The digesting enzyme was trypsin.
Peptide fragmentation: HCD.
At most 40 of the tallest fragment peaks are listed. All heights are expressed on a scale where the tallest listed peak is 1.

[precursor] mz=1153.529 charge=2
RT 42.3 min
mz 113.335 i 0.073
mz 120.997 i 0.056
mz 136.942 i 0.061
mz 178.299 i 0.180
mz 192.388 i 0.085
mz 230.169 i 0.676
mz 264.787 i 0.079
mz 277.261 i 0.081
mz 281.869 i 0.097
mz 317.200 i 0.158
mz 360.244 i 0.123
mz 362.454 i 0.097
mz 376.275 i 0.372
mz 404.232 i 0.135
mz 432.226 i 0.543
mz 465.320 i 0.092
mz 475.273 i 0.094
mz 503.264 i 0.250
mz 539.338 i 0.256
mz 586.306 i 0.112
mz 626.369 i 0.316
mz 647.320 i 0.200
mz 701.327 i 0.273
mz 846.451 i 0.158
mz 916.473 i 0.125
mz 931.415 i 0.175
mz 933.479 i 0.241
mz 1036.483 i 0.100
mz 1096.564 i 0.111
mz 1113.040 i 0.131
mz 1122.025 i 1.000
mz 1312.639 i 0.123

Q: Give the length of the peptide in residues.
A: The peptide has 16 residues.

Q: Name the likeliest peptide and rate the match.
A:
- [+229.1629]-SDAM[+15.9949]DTESQYSGYSYK[+229.1629] (high)

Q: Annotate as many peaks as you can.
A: 230.17 = intact tag, 317.20 = b1, 376.28 = y1, 404.23 = a2, 432.23 = b2, 475.27 = a3, 503.26 = b3, 539.34 = y2, 626.37 = y3, 647.32 = y9-H2O++, 701.33 = b5-CH4SO, 846.45 = y5, 931.42 = b7-CH4SO, 933.48 = y6

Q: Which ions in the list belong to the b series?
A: b1, b2 and b3.

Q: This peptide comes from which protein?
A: MKIAA1215 protein (Vangl2, Q6ZPV8, Mus musculus), residues 52 to 67.

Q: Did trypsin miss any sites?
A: No.